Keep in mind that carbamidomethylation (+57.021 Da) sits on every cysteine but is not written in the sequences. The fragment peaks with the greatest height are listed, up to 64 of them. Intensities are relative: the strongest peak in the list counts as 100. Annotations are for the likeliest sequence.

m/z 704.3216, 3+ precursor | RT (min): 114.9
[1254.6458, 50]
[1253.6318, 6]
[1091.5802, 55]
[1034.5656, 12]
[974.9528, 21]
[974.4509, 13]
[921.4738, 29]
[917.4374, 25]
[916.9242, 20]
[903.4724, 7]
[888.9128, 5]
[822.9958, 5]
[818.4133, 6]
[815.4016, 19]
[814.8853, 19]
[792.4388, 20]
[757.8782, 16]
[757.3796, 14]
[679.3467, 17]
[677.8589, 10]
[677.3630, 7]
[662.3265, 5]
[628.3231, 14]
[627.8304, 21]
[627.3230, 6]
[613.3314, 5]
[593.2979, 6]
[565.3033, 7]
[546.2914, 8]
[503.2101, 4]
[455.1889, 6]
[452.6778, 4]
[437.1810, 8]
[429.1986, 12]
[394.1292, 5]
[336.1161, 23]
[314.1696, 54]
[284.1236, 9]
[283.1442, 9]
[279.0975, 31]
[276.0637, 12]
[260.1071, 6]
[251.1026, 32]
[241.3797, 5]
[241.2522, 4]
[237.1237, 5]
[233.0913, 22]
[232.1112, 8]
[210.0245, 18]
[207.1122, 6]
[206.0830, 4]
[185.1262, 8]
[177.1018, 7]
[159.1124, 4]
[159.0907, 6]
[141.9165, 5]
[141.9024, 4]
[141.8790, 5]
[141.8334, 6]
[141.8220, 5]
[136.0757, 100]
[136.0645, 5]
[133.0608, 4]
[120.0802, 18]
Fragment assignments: {"120.0802": "F immonium", "136.0757": "Y immonium", "185.1262": "y1", "232.1112": "internal CV-CO", "251.1026": "a2", "260.1071": "internal CV", "276.0637": "internal DC", "279.0975": "b2", "314.1696": "y2", "336.1161": "b3", "429.1986": "y3", "546.2914": "y9^2", "565.3033": "y4", "627.8304": "y10^2", "662.3265": "y5-NH3", "677.3630": "y11^2", "677.8589": "y11^2+i", "679.3467": "y5", "757.3796": "y12^2", "757.8782": "y12^2+i", "792.4388": "y6", "814.8853": "y13^2", "903.4724": "y7-H2O", "916.9242": "y15^2", "921.4738": "y7", "974.4509": "y16^2", "974.9528": "y16^2+i", "1034.5656": "y8", "1091.5802": "y9", "1254.6458": "y10"}
Putative peptide: YDGFDCVYGLELNK[Label:13C(6)15N(2)]DER[Label:13C(6)15N(4)] (0.99)
Elemental formula: C79[13C]12H133N17[15N]6O32S; Monoisotopic mass: 2109.9432 Da; Error: -0.1 ppm; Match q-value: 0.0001; Measured neutral mass: 2109.943 Da; Stretches of unproven order: none

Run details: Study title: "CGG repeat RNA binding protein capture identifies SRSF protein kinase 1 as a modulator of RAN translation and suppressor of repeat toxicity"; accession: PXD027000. The sample is from Homo sapiens. The study captures proteins bound to CGG repeat RNA inside cells to find regulators of repeat-associated non-AUG (RAN) translation in FXTAS. HEK293T cells were SILAC-labelled, with light cells expressing a PP7-tagged AUG-nLuc control RNA, medium cells a CGG100 repeat RNA and heavy cells a GGGGCC70 repeat RNA. Tagged RNAs were pulled down via FLAG-tagged PP7 coat protein under basal conditions or after thapsigargin-induced stress, in two independent experiments. Triplex SILAC HEK293T, PP7-tagged RNA baits captured with PCP-3xFLAG on M2 FLAG beads; on-bead DTT reduction and trypsin digestion; 50 cm PepMap C18 nano-LC, 180 min gradient; Orbitrap Fusion. Experimental condition: strain: HEK293T; material: cells; extract: FLAG pull-down of PP7-tagged RNA. The protein sample was treated with trypsin for digestion. Fragmentation was carried out by HCD, with Orbitrap Fusion as the instrument.